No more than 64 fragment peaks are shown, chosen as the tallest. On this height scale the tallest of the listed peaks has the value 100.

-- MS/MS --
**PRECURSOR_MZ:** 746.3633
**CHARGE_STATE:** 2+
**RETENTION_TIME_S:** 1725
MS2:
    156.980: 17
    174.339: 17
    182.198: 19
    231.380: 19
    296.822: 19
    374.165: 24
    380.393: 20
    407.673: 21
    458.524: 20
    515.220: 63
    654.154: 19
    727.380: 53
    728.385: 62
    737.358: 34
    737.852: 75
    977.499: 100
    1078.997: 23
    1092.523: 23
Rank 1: RQDDGFELVAGER
Chance of being right: 60%
Close rivals: n/a
Precursor neutral mass: 1490.712 Da
Labelled peaks: 977.499 -> y9 | 737.852 -> prec-NH3 2+ | 515.220 -> b4 | 737.358 -> prec-H2O 2+ | 1092.523 -> y10

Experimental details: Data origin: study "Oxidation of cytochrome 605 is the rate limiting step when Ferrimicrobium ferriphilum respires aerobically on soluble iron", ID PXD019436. Material from Ferrimicrobium acidiphilum DSM 19497 was analysed. Sample conditions: strain: DSM 19497; material: cells. The digest was prepared with trypsin. Instrument = Orbitrap Fusion; fragmentation = HCD.